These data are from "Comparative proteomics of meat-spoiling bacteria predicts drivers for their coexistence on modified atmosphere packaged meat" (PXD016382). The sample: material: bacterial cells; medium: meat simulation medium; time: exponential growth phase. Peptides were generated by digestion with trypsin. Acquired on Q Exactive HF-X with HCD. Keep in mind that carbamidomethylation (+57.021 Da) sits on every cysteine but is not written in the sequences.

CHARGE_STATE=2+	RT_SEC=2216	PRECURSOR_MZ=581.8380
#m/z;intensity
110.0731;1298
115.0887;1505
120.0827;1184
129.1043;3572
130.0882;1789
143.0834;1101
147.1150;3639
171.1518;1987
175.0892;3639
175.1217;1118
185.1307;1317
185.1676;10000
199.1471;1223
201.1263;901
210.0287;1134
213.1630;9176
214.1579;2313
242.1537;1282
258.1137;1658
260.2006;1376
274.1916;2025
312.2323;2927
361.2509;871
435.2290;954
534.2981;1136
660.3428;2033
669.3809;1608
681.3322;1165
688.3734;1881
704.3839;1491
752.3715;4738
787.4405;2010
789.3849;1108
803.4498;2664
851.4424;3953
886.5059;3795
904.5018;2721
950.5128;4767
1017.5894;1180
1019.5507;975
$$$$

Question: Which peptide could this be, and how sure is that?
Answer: VIVVAM[+15.9949]VNSSK
Match confidence: 99%

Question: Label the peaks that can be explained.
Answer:
ion	m/z
y1-H2O	129.1043
y1-NH3	130.0882
y1	147.1150
internal VV-CO	171.1518
a2	185.1676
internal VV	199.1471
b2	213.1630
b3	312.2323
y4	435.2290
y5	534.2981
y6	681.3322
y7-CH4SO	688.3734
y7	752.3715
y8-CH4SO	787.4405
y8	851.4424
y9	950.5128
Likely interfering peptide: VRGEYVVTIK (2+, m/z 582.35): y2 260.2006, y3 361.2509, b6 704.3839, b7 803.4498, b8 904.5018, b9 1017.5894